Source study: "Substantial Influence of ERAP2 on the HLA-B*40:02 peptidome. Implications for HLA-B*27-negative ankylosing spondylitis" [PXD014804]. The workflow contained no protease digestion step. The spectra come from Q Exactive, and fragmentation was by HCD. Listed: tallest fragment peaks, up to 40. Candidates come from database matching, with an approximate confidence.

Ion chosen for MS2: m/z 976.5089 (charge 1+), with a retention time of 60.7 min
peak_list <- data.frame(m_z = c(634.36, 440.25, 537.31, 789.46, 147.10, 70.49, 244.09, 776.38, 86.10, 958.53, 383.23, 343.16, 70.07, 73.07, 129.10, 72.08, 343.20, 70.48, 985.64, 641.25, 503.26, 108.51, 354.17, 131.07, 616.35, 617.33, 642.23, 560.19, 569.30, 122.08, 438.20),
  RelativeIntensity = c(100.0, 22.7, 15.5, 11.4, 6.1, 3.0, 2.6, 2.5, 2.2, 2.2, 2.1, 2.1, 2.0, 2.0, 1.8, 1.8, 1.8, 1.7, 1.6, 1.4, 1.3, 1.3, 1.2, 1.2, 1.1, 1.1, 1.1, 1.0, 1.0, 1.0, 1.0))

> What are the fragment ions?
343.20 y3 +PNL, 440.25 y4 +P, 537.31 y5 +P, 634.36 y6 +P, 244.09 b2 +NE, 343.16 b3 +V, 617.33 y6-NH3, 503.26 int. PPPPN, 70.07 immonium P, 72.08 immonium V, 86.10 immonium L/I

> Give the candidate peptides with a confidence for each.
1) NEVPPPPNL (0.99)

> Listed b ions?
b2 and b3.

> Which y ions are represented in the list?
y3, y4, y5 and y6.

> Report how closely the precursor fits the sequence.
theoretical_mz=976.5098; error=-0.9 ppm.